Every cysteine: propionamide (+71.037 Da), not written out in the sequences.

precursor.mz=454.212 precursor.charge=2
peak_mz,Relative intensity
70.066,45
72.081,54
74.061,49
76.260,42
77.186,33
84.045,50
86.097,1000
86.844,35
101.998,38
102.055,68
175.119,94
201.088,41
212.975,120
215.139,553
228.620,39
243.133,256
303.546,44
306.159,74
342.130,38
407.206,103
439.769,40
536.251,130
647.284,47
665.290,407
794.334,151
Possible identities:
  LEEETMR (prob. 99%)
Modified residues: none; Molecular formula: C36H62N10O15S; Cleavages seen: 6 of 6; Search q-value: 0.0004; Protein's organism: Bos taurus
Identified fragments: [(175.119, "y1"), (306.159, "y2"), (407.206, "y3"), (536.251, "y4"), (665.290, "y5"), (794.334, "y6"), (243.133, "b2"), (647.284, "y5-H2O"), (215.139, "a2"), (74.061, "immonium T"), (84.045, "immonium E-H2O"), (86.097, "immonium L/I"), (102.055, "immonium E")]

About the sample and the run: This one is from Bos taurus. Experimental condition: strain: German Holstein; material: kidney cortex and medulla; medium: total mixed ration, 15% crude protein. Enzyme used for proteolysis: trypsin. Spectra were acquired on Q Exactive HF.